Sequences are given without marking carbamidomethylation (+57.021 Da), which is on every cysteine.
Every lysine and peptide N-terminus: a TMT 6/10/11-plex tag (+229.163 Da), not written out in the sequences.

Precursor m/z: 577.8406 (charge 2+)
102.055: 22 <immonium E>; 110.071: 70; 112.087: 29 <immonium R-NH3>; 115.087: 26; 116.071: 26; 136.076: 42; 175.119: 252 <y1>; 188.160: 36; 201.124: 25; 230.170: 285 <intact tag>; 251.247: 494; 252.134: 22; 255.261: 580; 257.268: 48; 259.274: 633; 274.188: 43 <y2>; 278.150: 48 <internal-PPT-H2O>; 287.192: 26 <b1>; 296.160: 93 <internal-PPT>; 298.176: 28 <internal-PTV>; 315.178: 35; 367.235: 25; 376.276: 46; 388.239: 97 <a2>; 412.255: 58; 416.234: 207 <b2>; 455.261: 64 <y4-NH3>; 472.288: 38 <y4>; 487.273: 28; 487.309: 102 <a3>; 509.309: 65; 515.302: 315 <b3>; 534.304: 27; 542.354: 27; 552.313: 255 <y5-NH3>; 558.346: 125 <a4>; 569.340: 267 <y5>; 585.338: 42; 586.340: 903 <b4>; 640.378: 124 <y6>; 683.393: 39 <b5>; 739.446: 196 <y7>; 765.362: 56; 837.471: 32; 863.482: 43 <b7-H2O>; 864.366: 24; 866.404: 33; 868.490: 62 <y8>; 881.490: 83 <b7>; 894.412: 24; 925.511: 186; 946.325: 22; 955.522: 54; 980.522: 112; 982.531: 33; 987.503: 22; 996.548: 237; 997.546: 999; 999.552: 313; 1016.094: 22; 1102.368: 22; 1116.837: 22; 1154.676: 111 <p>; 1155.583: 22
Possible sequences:
  GEVAPPTVR, 99%
Modified residues: only the fixed ones | Molecular formula: C48[13C]4H88N13[15N]O15 | Theoretical neutral mass: 1153.6658 Da | Explained intensity: 46% | Cleavages seen: 7 of 8 | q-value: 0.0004 | Protein's organism: Mytilus galloprovincialis | Measured neutral mass: 1153.667 Da

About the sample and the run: Sample organism: Mytilus galloprovincialis. Experimental condition: run type: fraction series; material: gills; mixed conditions: control, solvent control (acetone) and TDCPP 10 µg/L at 7 and 28 days; extract: high pH reversed-phase peptide fraction; fraction: fraction 3. The digest was prepared with trypsin. The instrument was LTQ Orbitrap Elite.